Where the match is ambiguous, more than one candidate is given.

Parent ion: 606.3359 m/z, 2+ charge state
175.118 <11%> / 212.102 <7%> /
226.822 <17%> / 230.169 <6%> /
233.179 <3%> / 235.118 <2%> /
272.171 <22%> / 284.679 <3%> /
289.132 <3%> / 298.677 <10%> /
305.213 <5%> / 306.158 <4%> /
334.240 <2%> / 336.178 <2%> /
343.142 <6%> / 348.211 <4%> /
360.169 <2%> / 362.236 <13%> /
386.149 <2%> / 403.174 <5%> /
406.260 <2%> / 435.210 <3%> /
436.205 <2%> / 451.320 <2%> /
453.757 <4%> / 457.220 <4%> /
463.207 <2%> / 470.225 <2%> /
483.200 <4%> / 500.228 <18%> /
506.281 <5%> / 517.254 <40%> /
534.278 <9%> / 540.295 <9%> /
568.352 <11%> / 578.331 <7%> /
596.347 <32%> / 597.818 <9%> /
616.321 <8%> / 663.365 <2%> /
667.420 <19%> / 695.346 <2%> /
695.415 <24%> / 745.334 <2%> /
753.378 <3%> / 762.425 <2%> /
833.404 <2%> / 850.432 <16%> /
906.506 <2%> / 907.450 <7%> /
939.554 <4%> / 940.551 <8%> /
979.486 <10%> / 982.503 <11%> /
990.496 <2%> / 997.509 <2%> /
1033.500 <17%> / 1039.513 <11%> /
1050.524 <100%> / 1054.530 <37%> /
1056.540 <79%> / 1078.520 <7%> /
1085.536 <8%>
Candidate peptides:
#1 [+304.2071]-GPHVPNMR - 0.99
PTMs: a TMTpro tag on the N-terminus
Elemental formula: C46[13C]7H87N15[15N]2O13S
Intensity explained: 37%
Measured neutral mass: 1210.657 Da
Order not fixed by the main ion series: P5-N6
Peak assignments:
175.118 <11%> y1 / 212.102 <7%> unassigned /
226.822 <17%> unassigned / 230.169 <6%> unassigned /
233.179 <3%> unassigned / 235.118 <2%> unassigned /
272.171 <22%> unassigned / 284.679 <3%> unassigned /
289.132 <3%> y2-NH3 / 298.677 <10%> unassigned /
305.213 <5%> intact tag / 306.158 <4%> y2 /
334.240 <2%> a1 / 336.178 <2%> unassigned /
343.142 <6%> PNM internal / 348.211 <4%> b4^2+ /
360.169 <2%> unassigned / 362.236 <13%> b1 /
386.149 <2%> unassigned / 403.174 <5%> y3-NH3 /
406.260 <2%> unassigned / 435.210 <3%> unassigned /
436.205 <2%> unassigned / 451.320 <2%> unassigned /
453.757 <4%> b6^2+ / 457.220 <4%> unassigned /
463.207 <2%> unassigned / 470.225 <2%> unassigned /
483.200 <4%> unassigned / 500.228 <18%> y4-NH3 /
506.281 <5%> unassigned / 517.254 <40%> y4 /
534.278 <9%> unassigned / 540.295 <9%> unassigned /
568.352 <11%> a3 / 578.331 <7%> b3-H2O /
596.347 <32%> b3 / 597.818 <9%> prec-NH3^2+ /
616.321 <8%> y5 / 663.365 <2%> unassigned /
667.420 <19%> a4 / 695.346 <2%> unassigned /
695.415 <24%> b4 / 745.334 <2%> unassigned /
753.378 <3%> y6 / 762.425 <2%> unassigned /
833.404 <2%> y7-NH3 / 850.432 <16%> y7 /
906.506 <2%> b6 / 907.450 <7%> unassigned /
939.554 <4%> unassigned / 940.551 <8%> unassigned /
979.486 <10%> unassigned / 982.503 <11%> unassigned /
990.496 <2%> unassigned / 997.509 <2%> unassigned /
1033.500 <17%> unassigned / 1039.513 <11%> unassigned /
1050.524 <100%> unassigned / 1054.530 <37%> unassigned /
1056.540 <79%> unassigned / 1078.520 <7%> unassigned /
1085.536 <8%> unassigned

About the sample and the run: Proteolysis: trypsin. Spectrometer: Orbitrap Fusion Lumos.